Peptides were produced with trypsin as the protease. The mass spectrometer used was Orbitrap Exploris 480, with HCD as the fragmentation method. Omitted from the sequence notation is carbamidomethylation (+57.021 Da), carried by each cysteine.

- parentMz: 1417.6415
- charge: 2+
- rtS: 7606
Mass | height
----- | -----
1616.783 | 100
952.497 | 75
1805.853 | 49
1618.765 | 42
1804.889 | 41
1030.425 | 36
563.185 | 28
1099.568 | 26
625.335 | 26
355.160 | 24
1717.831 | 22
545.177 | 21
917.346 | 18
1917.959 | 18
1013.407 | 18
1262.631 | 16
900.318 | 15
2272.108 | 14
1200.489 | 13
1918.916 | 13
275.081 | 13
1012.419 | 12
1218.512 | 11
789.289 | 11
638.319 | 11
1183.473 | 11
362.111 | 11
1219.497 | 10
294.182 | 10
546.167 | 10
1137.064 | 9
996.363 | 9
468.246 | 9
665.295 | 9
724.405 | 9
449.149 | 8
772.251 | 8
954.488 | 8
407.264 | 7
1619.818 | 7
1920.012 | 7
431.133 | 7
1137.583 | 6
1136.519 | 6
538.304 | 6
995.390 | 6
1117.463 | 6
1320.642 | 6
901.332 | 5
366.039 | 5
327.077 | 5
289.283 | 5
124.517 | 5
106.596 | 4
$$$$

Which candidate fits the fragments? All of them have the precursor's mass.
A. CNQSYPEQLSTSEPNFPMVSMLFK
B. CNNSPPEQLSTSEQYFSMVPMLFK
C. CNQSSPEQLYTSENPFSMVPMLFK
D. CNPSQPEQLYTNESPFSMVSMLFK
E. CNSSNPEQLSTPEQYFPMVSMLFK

Answer: E
Tally of matched b and y ions: 8 for A, 7 for B, 6 for C, 6 for D and 22 for E.

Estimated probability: 0.99
Peak assignments: 294.182 is y2, 407.264 is y3, 538.304 is y4, 625.335 is y5, 724.405 is y6, 952.497 is y8, 1099.568 is y9, 1262.631 is y10, 1616.783 is y13, 1717.831 is y14, 1804.889 is y15, 1917.959 is y16, 2272.108 is y19, 275.081 is b2, 362.111 is b3, 449.149 is b4, 563.185 is b5, 789.289 is b7, 917.346 is b8, 1030.425 is b9, 1117.463 is b10, 1218.512 is b11, 431.133 is b4-18, 545.177 is b5-18, 546.167 is b5-17, 772.251 is b7-17, 900.318 is b8-17, 1012.419 is b9-18, 1013.407 is b9-17, 1200.489 is b11-18, 355.160 is int. PEQ, 468.246 is int. PEQL, 665.295 is int. PEQYF